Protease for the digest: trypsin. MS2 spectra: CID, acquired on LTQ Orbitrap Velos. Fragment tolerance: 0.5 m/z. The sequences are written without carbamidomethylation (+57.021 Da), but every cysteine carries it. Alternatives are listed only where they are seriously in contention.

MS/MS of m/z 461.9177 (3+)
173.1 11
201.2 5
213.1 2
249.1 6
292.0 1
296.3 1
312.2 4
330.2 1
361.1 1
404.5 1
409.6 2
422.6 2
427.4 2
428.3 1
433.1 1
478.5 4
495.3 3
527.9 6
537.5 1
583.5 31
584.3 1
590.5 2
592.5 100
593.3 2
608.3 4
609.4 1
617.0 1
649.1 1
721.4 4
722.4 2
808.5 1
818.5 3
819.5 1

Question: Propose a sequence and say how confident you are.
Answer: SIEVHPLANTFR, 0.99

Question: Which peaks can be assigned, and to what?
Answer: a2 173.1; b2 201.2; b3-H2O 312.2; y7^2 409.6; y8^2 478.5; y9^2 527.9; y10-H2O^2 583.5; y10^2 592.5; y5 608.3; y5 13C 609.4; y6 721.4; y6 13C 722.4; y7 818.5; y7 13C 819.5

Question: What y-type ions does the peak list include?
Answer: y5, y6, y7, y8, y9 and y10.

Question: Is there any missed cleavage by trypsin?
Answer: None were missed.

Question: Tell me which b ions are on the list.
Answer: b2.

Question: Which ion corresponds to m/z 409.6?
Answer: The peak at m/z 409.6 is the ion y7^2, which here means the last 7 residues (PLANTFR), charge 2+.